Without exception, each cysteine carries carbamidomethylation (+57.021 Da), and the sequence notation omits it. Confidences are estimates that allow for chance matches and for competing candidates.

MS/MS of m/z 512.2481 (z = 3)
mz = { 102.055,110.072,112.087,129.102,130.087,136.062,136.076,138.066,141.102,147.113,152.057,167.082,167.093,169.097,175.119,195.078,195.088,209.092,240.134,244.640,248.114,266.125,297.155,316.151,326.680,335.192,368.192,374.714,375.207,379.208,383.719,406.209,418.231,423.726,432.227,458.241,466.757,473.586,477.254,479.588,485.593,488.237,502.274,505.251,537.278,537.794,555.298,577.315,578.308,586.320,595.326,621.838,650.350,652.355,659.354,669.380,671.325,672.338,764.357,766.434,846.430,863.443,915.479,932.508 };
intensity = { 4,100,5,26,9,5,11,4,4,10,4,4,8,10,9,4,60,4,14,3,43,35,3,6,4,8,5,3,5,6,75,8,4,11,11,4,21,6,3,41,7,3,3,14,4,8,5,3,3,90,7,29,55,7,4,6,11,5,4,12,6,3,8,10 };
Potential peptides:
1. HGAPAAPS[+79.9663]PPPRGSR - high
PTMs: phosphorylation on S8; Chemical formula: C62H100N23O21P; Theoretical neutral mass: 1533.7202 Da; Precursor mass error: +1.5 ppm; Matched intensity: 78%; Bond coverage: 6 of 14; Order not fixed by the main ion series: H1-G2, P4-A6, P7-S8, P10-S14
Fragment assignments: {"imm H": 110.072, "imm R-NH3": 112.087, "int. AP-CO": 141.102, "a2": 167.093, "int. AP": 169.097, "y1": 175.119, "b2": 195.088, "int. APA": 240.134, "b3-H2O": 248.114, "b3": 266.125, "int. GAPA": 297.155, "y6-NH3(2+)": 326.680, "y6(2+)": 335.192, "y7-H2O(2+)": 374.714, "y7-NH3(2+)": 375.207, "y7(2+)": 383.719, "y8-H3PO4(2+)": 418.231, "y9-H3PO4(2+)": 466.757, "a6": 477.254, "precursor-H3PO4(3+)": 479.588, "y10-H3PO4(2+)": 502.274, "b6": 505.251, "y11-H3PO4(2+)": 537.794, "y5-NH3": 555.298, "y12-H3PO4(2+)": 586.320, "y13-H3PO4(2+)": 621.838, "y14-H3PO4(2+)": 650.350, "y6-NH3": 652.355, "y6": 669.380, "b8-H3PO4": 671.325, "b8-H3PO4 M+1": 672.338, "y7": 766.434, "y9-H3PO4": 932.508}

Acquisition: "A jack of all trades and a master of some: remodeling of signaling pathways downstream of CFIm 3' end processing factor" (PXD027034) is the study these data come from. Source organism: Homo sapiens. Experimental condition: material: cultured cells (cell line). Mass spectrometer: Q Exactive HF.